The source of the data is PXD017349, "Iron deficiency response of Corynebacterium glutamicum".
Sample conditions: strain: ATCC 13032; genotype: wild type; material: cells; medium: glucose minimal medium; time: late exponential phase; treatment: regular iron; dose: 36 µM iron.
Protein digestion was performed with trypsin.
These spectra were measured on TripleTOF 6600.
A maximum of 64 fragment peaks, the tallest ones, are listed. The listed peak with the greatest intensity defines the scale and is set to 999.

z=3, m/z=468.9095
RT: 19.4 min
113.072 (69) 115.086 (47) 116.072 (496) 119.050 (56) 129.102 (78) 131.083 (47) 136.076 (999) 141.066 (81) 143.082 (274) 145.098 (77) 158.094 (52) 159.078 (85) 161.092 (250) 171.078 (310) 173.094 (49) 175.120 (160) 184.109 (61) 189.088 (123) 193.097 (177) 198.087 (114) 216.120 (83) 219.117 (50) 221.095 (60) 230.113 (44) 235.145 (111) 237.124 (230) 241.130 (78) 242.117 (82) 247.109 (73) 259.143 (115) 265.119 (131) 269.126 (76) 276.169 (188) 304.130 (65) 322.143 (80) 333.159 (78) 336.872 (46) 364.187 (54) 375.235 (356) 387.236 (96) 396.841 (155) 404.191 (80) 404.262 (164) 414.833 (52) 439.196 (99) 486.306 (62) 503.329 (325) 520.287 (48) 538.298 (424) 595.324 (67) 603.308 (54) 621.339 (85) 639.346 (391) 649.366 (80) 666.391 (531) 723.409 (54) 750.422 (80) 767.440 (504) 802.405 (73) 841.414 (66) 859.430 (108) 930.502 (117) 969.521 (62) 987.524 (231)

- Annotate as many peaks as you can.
  imm Y 136.076, y5 666.391, y6 767.440, y4 503.329, b2-H2O 171.078, a2 161.092, y8 987.524, internal YT-CO 237.124, y3 404.262, internal YT 265.119, b2 189.088, y7 930.502, y3-NH3 387.236, y5-NH3 649.366, y1-H2O 129.102, internal TA-CO 145.098, internal YT-H2O 247.109, y8-H2O 969.521, y4-NH3 486.306, internal TYV 364.187, internal TA 173.094, internal YVTR 520.287, internal TAG 230.113

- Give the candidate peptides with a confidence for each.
  STAGTGYTYVTRK
Estimated confidence: very strong

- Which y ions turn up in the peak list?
  y3, y4, y5, y6, y7 and y8.

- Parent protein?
  Large ribosomal subunit protein bL33 (rpmG, Q8NS16), residues 14 to 26.

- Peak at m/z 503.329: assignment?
  m/z 503.329 represents y4, namely the last 4 residues (VTRK), charge 1+.

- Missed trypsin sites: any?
  missed=1; after R12.